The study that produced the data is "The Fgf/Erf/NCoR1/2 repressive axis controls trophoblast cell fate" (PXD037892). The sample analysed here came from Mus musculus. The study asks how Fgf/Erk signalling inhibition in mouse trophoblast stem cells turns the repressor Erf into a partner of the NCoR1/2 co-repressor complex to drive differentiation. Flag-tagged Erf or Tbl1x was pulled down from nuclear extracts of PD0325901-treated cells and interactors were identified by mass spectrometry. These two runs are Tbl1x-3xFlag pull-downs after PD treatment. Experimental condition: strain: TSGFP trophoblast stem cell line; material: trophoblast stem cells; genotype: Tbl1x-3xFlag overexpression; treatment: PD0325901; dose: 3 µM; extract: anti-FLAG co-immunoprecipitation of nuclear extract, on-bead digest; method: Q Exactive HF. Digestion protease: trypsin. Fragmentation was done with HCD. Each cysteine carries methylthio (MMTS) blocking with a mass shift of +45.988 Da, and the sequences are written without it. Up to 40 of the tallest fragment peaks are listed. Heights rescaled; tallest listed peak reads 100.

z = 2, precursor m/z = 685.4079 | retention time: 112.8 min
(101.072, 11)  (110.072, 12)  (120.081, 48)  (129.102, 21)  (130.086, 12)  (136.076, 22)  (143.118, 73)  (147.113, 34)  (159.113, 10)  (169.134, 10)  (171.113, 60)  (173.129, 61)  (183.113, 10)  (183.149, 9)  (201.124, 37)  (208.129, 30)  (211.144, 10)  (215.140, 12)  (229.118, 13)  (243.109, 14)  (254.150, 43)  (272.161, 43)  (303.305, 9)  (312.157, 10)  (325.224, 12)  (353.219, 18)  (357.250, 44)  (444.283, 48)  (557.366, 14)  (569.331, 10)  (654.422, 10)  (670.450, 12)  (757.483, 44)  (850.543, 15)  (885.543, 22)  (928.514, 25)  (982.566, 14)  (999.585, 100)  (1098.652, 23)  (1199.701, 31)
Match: AVTVNQSLLSPLK
ID confidence: 0.99
Close rivals: none found
Chemical formula: C61H108N16O19; Monoisotopic mass: 1368.7977 Da; Mass error: +2.6 ppm; Explained intensity: 77%; Backbone bonds with an ion: 10 of 12; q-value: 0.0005; Protein: Keratin, type II cytoskeletal 8 (Krt8, P11679); Protein positions: 71-83; Precursor neutral mass: 1368.801 Da; Order taken from the database: A1-V2, P11-L12
What each peak is:
| m/z | ion |
|---|---|
| 101.072 | Q immonium |
| 129.102 | y1-H2O |
| 130.086 | y1-NH3 |
| 143.118 | a2 |
| 147.113 | y1 |
| 171.113 | b2 |
| 173.129 | int VT-CO |
| 183.113 | int VT-H2O |
| 183.149 | int PL-CO |
| 201.124 | int VT |
| 211.144 | int PL |
| 243.109 | int NQ |
| 254.150 | b3-H2O |
| 272.161 | b3 |
| 353.219 | b4-H2O |
| 357.250 | y3 |
| 444.283 | y4 |
| 557.366 | y5 |
| 670.450 | y6 |
| 757.483 | y7 |
| 885.543 | y8 |
| 982.566 | y9-NH3 |
| 999.585 | y9 |
| 1098.652 | y10 |
| 1199.701 | y11 |